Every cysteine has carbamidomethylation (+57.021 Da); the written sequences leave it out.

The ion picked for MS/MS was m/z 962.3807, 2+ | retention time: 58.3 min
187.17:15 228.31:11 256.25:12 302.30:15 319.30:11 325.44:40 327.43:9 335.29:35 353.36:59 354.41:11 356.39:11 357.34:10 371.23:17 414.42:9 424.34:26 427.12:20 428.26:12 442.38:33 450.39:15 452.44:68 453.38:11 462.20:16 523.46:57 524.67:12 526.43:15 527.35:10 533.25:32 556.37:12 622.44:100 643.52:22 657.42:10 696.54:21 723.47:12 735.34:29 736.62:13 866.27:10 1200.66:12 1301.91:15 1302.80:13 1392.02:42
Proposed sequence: DADCAPEEAVMIGDDCR 99%
Error: +1.2 ppm; Bonds covered: 9 of 16; Source protein: Haloacid dehalogenase-like hydrolase domain-containing protein 2 (Hdhd2, Q3UGR5); Residues: 191-207; Species: Mus musculus; Neutral mass: 1922.747 Da; Residues whose order the peaks leave open: D1-A2, P6-V10, G13-D14, C16-R17
Peak assignments:
m/z 187.17: b2
m/z 302.30: b3
m/z 335.29: y2
m/z 450.39: y3
m/z 462.20: b4
m/z 533.25: b5
m/z 622.44: y5
m/z 696.54: y12++
m/z 735.34: y6
m/z 866.27: y7
m/z 1392.02: y12

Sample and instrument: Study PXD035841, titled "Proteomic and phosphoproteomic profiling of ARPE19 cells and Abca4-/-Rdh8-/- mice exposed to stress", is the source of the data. The study's record names Homo sapiens and Mus musculus. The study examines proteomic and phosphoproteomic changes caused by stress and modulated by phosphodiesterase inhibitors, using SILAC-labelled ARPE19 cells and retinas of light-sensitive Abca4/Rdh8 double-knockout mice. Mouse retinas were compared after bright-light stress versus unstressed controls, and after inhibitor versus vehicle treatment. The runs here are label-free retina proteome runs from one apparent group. Recorded for this sample: genotype: Abca4-/-Rdh8-/- double knockout; material: retina. Digestion: trypsin. The spectra come from Orbitrap Fusion Lumos, and fragmentation was by HCD. Fragment m/z values are accurate only to about 0.5.